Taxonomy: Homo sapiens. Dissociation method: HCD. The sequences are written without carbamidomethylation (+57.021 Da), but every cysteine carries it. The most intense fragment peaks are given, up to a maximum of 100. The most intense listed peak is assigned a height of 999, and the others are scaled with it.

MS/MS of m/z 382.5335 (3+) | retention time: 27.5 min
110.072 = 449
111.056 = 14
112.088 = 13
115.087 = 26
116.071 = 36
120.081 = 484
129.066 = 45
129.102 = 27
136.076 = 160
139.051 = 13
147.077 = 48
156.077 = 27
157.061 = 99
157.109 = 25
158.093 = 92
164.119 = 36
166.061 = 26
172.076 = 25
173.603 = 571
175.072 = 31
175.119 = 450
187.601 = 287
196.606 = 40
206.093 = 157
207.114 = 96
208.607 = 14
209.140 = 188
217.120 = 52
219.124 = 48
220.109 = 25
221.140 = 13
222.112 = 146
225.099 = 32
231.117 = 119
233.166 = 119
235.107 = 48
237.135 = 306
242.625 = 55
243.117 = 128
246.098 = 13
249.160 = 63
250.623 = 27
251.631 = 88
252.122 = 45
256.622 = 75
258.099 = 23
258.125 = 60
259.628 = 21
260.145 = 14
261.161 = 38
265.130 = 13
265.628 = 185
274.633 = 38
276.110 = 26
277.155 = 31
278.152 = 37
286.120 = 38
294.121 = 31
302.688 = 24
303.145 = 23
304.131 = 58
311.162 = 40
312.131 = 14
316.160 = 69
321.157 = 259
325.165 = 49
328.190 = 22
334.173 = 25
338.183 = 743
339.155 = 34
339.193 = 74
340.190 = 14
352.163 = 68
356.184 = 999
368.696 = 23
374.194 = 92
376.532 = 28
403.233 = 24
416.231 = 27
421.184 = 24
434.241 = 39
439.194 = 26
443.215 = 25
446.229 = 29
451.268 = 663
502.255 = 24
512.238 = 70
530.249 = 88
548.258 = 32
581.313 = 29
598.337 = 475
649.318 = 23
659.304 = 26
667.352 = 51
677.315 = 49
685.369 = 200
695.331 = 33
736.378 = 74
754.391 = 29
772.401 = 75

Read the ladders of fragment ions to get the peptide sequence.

In neutral form, the 3+ precursor at m/z 382.5335 has a mass of 1144.579 Da.

y-ion ladder, read starting at the C-terminus, from H2O plus a proton (19.018):
y1 175.119: +156.101 = R
y2 338.183: +163.064 = Y
y3 451.268: +113.085 = L/I
y4 598.337: +147.069 = F
y5 685.369: +87.032 = S
y6 772.401: +87.032 = S
Between the last y ion and the whole peptide (MH+): 373.18 = a gap, left open

Reading from the N-terminal end, the b series starts at a proton (1.007):
b2 237.135: +236.128 = a gap that may be H + V (this step gives no order)
b3 374.194: +137.059 = H
b5 548.258: +174.064 = possibly S + S
b6 695.331: +147.073 = F
Delta mass, final b ion to full peptide (MH+ minus water): 432.24 = a gap, left open

Result: [gap 236.128]HSSFLYR, incomplete where a mass is shown. Leu and Ile weigh the same, so both are written L.

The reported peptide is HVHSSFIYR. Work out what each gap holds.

HV accounts for the 236.128 gap (calc. 236.127).
The peptide's calculated mass is 1144.578 Da.

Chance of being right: 99%
Ions assigned: 110.072 = H immonium, 112.088 = R-NH3 immonium, 120.081 = F immonium, 136.076 = Y immonium, 147.077 = SS-CO internal, 157.061 = SS-H2O internal, 157.109 = y1-H2O, 158.093 = y1-NH3, 175.072 = SS internal, 175.119 = y1, 187.601 = b3++, 207.114 = SF-CO internal, 209.140 = a2, 219.124 = b2-H2O, 222.112 = b4-H2O++, 225.099 = HS internal, 231.117 = b4++, 233.166 = FI-CO internal, 235.107 = SF internal, 237.135 = b2, 249.160 = IY-CO internal, 261.161 = FI internal, 265.628 = b5-H2O++, 274.633 = b5++, 277.155 = IY internal, 294.121 = HSS-H2O internal, 312.131 = HSS internal, 321.157 = y2-NH3, 338.183 = y2, 356.184 = b3-H2O, 374.194 = b3, 376.532 = precursor-H2O+++, 434.241 = y3-NH3, 443.215 = b4-H2O, 446.229 = y7-H2O++, 451.268 = y3, 530.249 = b5-H2O, 548.258 = b5, 581.313 = y4-NH3, 598.337 = y4, 667.352 = y5-H2O, 677.315 = b6-H2O, 685.369 = y5, 695.331 = b6, 754.391 = y6-H2O, 772.401 = y6